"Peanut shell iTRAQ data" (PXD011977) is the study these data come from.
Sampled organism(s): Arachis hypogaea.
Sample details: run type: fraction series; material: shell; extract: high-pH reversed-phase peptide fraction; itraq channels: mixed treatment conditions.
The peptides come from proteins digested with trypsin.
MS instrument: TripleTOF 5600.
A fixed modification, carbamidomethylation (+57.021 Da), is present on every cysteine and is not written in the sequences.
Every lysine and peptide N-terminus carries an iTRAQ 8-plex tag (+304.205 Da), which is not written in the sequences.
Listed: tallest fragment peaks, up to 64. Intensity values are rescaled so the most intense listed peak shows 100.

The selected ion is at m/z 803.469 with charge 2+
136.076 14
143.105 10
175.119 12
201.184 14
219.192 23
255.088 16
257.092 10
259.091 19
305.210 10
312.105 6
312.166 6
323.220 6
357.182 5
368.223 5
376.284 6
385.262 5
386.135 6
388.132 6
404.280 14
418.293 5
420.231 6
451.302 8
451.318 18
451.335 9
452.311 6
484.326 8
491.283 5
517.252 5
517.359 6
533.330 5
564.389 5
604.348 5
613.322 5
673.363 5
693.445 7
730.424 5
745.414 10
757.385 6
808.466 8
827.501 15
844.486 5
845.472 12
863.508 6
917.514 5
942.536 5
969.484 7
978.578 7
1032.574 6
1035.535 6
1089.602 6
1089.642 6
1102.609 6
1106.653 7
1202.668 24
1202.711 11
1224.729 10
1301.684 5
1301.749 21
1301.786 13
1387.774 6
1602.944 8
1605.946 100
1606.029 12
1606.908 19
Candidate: VLFDLTEVPLR [good, 90%]
Elemental formula: C68[13C]7H124N17[15N]O20; Monoisotopic mass: 1604.9444 Da; Intensity explained: 32%; Cleavages seen: 7 of 10; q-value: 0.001; Measured neutral mass: 1604.923 Da; Residues whose order the peaks leave open: L5-E7, P9-L10
Peak labels: y1 = 175.119; y3 = 385.262; y4 = 484.326; y7 = 827.501; y8 = 942.536; y9 = 1089.602; y10 = 1202.668; b1 = 404.280; b2 = 517.359; y3-NH3 = 368.223; a1 = 376.284; precursor = 1605.946